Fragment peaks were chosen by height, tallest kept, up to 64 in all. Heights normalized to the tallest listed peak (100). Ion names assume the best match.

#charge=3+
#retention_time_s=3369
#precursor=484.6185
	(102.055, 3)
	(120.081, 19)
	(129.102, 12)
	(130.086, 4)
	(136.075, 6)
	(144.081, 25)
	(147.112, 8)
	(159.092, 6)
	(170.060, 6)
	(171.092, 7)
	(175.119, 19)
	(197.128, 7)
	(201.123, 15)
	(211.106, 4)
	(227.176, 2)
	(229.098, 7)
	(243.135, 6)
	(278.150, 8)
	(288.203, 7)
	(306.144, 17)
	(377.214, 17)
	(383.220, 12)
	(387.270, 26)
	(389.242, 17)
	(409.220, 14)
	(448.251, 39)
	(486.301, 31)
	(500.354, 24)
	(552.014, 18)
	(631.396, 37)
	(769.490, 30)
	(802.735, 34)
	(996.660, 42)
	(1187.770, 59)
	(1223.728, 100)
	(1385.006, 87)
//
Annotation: a1+ 102.055, y1+ 175.119, a2+ 201.123, b2-H2O+ 211.106, y2+ 288.203, y3+ 387.270, y4+ 500.354, y5+ 631.396, y10+ 1223.728
Proposed sequence: EVPREPLMLVIR (confident, 99%)
Chemical formula: C65H114N18O17S | Monoisotopic mass: 1450.8330 Da | Matched intensity: 30% | Bond coverage: 6 of 11 | Observed mass: 1450.834 Da | Stretches of unproven order: E1-V2, P3-L7

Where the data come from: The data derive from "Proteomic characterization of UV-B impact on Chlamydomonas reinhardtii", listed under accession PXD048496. The material is from Chlamydomonas reinhardtii. Conditions of this sample: material: cells, membrane-enriched pellet; treatment: UV-B; time: 16 h; medium: High Salt Medium. The digestion used trypsin. The instrument used was Q Exactive HF.